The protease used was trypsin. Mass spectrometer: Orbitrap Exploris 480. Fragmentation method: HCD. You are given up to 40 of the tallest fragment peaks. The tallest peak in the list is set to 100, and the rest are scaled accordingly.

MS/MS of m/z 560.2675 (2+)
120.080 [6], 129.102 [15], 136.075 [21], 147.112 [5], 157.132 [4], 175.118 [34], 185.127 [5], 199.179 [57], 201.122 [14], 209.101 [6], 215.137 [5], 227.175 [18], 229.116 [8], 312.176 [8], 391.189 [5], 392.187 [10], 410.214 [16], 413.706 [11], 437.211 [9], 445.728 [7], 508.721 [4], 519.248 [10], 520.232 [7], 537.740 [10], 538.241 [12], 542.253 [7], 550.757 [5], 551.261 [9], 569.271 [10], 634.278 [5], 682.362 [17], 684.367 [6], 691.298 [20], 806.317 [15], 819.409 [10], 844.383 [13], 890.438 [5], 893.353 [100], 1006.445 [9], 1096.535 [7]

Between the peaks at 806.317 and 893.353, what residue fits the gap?
Peak-to-peak difference 87.036; matches serine (S), residue mass 87.032.

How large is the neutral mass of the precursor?
1118.520 Da = 2 × (m/z − 1.00728).

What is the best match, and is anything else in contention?
LLSDGDQSER
Match confidence: high

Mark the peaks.
| m/z | ion |
|---|---|
| 175.12 | y1 |
| 199.18 | a2 |
| 201.12 | internal LS |
| 227.18 | b2 |
| 391.19 | y3 |
| 519.25 | y4 |
| 551.26 | p-18^2 |
| 634.28 | y5 |
| 691.30 | y6 |
| 806.32 | y7 |
| 893.35 | y8 |
| 1006.45 | y9 |

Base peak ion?
The peak at m/z 893.353 is assigned to y8, which represents the last 8 residues (SDGDQSER), charge 1+.

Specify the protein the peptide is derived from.
RUN domain-containing protein (cup-14, K8ESM7), residues 162 to 171.

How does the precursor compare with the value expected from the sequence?
The calculated m/z comes out at 560.2675, for an error of +0.1 ppm.